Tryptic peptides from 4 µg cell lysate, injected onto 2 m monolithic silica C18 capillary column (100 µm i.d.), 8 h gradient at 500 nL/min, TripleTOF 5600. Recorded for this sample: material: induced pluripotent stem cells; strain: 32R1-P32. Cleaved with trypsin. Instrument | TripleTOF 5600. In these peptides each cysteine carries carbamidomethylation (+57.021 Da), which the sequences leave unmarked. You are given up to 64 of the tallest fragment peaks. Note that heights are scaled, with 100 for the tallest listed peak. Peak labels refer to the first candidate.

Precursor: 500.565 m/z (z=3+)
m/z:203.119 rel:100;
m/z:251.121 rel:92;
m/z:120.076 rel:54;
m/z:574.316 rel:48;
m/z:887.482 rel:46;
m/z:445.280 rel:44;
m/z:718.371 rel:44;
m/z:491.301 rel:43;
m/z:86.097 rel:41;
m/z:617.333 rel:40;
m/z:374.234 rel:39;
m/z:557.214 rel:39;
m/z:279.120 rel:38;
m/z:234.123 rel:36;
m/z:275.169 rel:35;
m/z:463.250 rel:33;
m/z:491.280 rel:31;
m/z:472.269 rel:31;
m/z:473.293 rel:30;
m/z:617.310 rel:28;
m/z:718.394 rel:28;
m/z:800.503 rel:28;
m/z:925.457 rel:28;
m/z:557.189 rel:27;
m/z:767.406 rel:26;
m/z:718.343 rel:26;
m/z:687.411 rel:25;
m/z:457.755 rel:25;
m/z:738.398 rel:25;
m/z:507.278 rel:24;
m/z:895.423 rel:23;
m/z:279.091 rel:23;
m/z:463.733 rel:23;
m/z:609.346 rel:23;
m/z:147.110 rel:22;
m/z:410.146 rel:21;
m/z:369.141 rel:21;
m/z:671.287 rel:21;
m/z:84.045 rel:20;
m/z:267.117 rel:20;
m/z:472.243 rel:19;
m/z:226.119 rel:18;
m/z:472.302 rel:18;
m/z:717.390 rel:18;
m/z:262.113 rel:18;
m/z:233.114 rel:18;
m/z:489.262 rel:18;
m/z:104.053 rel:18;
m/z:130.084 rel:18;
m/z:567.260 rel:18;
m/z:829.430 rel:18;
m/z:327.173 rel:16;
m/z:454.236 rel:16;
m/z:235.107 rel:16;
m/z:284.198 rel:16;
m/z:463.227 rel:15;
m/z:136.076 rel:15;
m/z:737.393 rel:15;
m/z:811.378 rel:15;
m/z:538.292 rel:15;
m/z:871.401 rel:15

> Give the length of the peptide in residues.
12 amino acid residues.

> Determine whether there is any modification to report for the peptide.
None to report.

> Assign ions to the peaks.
{"y1 +K": 147.110, "y3 +NI": 374.234, "y5 +DQ": 617.333, "y6 +T": 718.371, "y8 2+ +PQ": 472.243, "b2 +FM": 279.120, "b4 +YD": 557.214, "y1-NH3": 130.084, "y8-H2O": 925.457, "y8-H2O 2+": 463.250, "y8-NH3 2+": 463.733, "a2": 251.121, "imm Q-NH3": 84.045, "imm L/I": 86.097, "imm M": 104.053, "imm Y": 136.076}

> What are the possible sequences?
  FMYDPQTDQNIK | confident, 99%

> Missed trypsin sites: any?
Missed cleavages: none.